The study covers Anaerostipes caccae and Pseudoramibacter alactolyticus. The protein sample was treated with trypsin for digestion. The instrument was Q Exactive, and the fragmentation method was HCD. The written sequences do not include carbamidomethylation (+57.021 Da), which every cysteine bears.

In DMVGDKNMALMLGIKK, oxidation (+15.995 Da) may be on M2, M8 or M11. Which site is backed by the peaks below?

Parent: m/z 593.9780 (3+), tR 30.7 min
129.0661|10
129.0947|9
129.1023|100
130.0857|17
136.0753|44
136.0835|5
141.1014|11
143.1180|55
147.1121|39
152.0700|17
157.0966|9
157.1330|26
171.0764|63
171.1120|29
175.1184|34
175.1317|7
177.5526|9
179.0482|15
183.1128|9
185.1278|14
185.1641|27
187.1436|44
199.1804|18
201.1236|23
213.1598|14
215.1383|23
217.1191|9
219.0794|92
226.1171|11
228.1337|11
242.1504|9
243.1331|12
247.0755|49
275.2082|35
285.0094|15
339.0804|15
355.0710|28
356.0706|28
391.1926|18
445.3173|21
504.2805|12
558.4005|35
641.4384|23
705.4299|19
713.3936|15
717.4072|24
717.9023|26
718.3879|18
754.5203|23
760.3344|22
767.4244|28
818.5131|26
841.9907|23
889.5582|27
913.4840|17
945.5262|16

Ion(s) y6 at 705.4299, y7 at 818.5131 and y8 at 889.5582: match for M11, no match for M8. b2 at 247.0755, y14^2+ at 767.4244 and y8 at 889.5582 will fit M11 but will not fit M2. The modification resides on M11; written in full, DMVGDKNMALM[+15.9949]LGIKK.

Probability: 99%
What each peak is: 129.10 y1-18; 130.09 y1-17; 147.11 y1; 219.08 a2; 247.08 b2; 275.21 y2; 445.32 y4; 558.40 y5; 641.44 y6-64; 705.43 y6; 717.90 y13^2+; 754.52 y7-64; 760.33 b7; 767.42 y14^2+; 818.51 y7; 889.56 y8